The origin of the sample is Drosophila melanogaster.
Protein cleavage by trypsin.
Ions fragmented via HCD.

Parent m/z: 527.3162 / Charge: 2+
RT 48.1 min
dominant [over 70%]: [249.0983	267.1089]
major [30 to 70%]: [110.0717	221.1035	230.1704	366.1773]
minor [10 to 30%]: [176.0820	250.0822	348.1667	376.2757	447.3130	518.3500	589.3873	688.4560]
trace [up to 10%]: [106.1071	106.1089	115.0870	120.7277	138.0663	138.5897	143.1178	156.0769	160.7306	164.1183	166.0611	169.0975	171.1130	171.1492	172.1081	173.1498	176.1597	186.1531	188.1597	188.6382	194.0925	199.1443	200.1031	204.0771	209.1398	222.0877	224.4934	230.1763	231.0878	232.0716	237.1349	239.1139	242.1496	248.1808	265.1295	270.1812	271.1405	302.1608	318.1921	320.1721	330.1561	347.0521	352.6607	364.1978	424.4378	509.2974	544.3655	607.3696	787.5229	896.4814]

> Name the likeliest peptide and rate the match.
EHVVAAAK[TMT6plex] - high

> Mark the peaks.
y1 376.2757 | y2 447.3130 | y3 518.3500 | y4 589.3873 | y5 688.4560 | y6 787.5229 | b2 267.1089 | b3 366.1773 | b2-H2O 249.0983 | b3-H2O 348.1667 | a2 239.1139 | internal VA-CO 143.1178 | internal VA 171.1130 | internal VV-CO 171.1492 | internal VV 199.1443 | internal HV-CO 209.1398 | internal HV 237.1349 | internal VAA 242.1496 | internal VVA 270.1812 | H immonium 110.0717 | whole tag 230.1704

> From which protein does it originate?
Eukaryotic translation initiation factor 3 subunit C (eIF3c, A1ZAX1), residues 701 to 708.

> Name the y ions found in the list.
y1, y2, y3, y4, y5 and y6.